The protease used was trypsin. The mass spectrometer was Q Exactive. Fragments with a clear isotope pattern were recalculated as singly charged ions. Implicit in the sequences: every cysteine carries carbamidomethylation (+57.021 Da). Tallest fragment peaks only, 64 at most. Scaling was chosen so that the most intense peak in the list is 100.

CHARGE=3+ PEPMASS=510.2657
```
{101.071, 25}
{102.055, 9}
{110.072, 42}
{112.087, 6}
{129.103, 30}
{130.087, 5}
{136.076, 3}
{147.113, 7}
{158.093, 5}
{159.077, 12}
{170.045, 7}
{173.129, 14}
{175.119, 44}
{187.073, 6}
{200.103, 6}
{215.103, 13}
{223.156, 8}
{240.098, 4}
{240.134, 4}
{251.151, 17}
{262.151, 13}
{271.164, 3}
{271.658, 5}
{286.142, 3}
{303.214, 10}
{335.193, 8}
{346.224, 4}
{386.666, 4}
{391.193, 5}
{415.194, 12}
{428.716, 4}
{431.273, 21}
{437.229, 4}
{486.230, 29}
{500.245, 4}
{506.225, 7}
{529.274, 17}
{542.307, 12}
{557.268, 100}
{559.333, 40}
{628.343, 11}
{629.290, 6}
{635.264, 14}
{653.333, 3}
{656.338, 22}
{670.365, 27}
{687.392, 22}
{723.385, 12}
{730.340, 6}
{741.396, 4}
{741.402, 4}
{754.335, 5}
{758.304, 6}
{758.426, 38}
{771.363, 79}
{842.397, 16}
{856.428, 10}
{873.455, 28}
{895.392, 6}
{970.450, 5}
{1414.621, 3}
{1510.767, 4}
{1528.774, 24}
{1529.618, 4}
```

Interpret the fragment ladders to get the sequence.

Precursor m/z = 510.2657, charge = 3+, neutral mass = 1527.775 Da.

Starting from water plus a proton (19.018), the y series reads from the C-terminus:
y1 175.119: +156.101 = R
y2 303.214: +128.095 = K
y3 431.273: +128.059 = Q
y4 559.333: +128.060 = Q
y5 687.392: +128.059 = Q
y6 758.426: +71.034 = A
y7 873.455: +115.029 = D
Remainder from the last y ion to MH+: 655.33 = a gap, not read here

b ladder (N-terminus first), start = proton (1.007):
b ion 415.194: +414.187 = a gap, not read here
b ion 486.230: +71.036 = A
b ion 557.268: +71.038 = A
b ion 656.338: +99.070 = V
b ion 771.363: +115.025 = D
b ion 842.397: +71.034 = A
b ion 970.450: +128.053 = Q

These singly charged ions give only part of the sequence: [414.187]AAVDAQQQKR.

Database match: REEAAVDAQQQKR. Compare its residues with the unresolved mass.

Gap 414.187 -> REE (414.186)
Its calculated mass is 1527.775 Da, and the precursor gives 1527.775.

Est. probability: 99%
Assigned peaks: 101.071 (imm(Q)); 102.055 (imm(E)); 112.087 (imm(R-NH3)); 158.093 (y1-NH3); 159.077 (internal DA-CO); 175.119 (y1); 187.073 (internal DA); 200.103 (internal AQ); 215.103 (internal VD); 271.658 (y4-NH3++); 286.142 (internal AVD); 303.214 (y2); 415.194 (b3); 428.716 (y7-NH3++); 431.273 (y3); 437.229 (y7++); 486.230 (b4); 529.274 (a5); 542.307 (y4-NH3); 557.268 (b5); 559.333 (y4); 628.343 (a6); 656.338 (b6); 670.365 (y5-NH3); 687.392 (y5); 741.402 (y6-NH3); 754.335 (b7-NH3); 758.426 (y6); 771.363 (b7); 842.397 (b8); 856.428 (y7-NH3); 873.455 (y7); 970.450 (b9); 1528.774 (precursor)